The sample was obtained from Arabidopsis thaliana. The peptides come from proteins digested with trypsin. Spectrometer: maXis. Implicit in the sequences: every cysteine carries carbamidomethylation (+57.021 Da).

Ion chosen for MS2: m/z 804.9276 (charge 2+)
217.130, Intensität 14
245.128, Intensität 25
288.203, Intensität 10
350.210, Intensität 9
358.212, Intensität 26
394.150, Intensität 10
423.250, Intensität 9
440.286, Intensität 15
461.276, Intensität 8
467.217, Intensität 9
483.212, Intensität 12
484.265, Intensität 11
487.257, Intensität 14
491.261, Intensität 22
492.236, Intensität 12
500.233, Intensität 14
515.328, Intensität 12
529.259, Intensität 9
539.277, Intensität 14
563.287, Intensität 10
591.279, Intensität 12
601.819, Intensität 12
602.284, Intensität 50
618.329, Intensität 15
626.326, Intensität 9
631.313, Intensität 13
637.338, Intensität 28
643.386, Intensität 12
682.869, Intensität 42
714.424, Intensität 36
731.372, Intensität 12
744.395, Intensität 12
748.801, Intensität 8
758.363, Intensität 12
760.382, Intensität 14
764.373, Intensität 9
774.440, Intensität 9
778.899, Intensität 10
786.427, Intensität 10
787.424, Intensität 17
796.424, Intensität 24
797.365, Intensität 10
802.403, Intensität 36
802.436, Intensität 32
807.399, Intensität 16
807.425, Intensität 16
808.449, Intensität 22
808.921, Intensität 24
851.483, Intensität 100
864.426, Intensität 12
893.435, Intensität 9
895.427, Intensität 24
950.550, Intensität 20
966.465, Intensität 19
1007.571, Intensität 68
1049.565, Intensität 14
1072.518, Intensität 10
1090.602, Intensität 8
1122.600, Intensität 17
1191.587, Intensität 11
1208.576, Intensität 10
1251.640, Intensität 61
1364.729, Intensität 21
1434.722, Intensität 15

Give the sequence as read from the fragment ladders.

Charge 2+ and m/z 804.9276 put the neutral mass of the precursor at 1607.841 Da.

y series (read from the C-terminus; start 19.018, water plus a proton):
y2 288.203: +269.185 = a gap (could be L/I + R, in either order)
y4 515.328: +227.125 = a gap (could be A + R, or L/I + N, or Q + V, in either order)
y5 643.386: +128.058 = Q
y6 714.424: +71.038 = A
y7 851.483: +137.059 = H
y8 950.550: +99.067 = V
y9 1007.571: +57.021 = G
y10 1122.600: +115.029 = D
y11 1251.640: +129.040 = E
y12 1364.729: +113.089 = L/I
From: last y ion; to: whole peptide (MH+); difference: 244.12 = a gap (could be F + P, or L/I + M, in either order)

b-ion series, N-terminus onward, starting at 1.007 (a proton):
b2 245.128: +244.121 = a gap (could be F + P, or L/I + M, in either order)
b3 358.212: +113.084 = L/I
b4 487.257: +129.045 = E
b5 602.284: +115.027 = D
b7 758.363: +156.079 = a gap (could be G + V, in either order)
b8 895.427: +137.064 = H
b9 966.465: +71.038 = A
b11 1208.576: +242.111 = a gap (could be E + L/I, or N + Q, in either order)
Taking water and the last b ion from MH+ leaves 382.26 = a gap (residues unknown)

Across the two ladders, b 1208.576 to the complement of y 515.328: 114.05 = N
Across the two ladders, b 1208.576 to the complement of y 288.203: 113.08 = L/I

From these steps alone: (244.121 Da)LEDGVHAQNL(269.185 Da). Each L may be isoleucine.

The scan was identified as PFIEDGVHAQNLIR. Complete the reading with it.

The gap of 244.121 is PF, calculated 244.121.
The gap of 269.185 is IR, calculated 269.185.
Its calculated mass is 1607.842 Da, and the precursor gives 1607.841.

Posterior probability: 99%
Peaks accounted for:
mz,ion
217.130,a2+
245.128,b2+
288.203,y2+
358.212,b3+
487.257,b4+
515.328,y4+
602.284,b5+
626.326,y11++
643.386,y5+
682.869,y12++
714.424,y6+
758.363,b7+
796.424,precursor-NH3++
851.483,y7+
895.427,b8+
950.550,y8+
966.465,b9+
1007.571,y9+
1122.600,y10+
1208.576,b11+
1251.640,y11+
1364.729,y12+
1434.722,b13+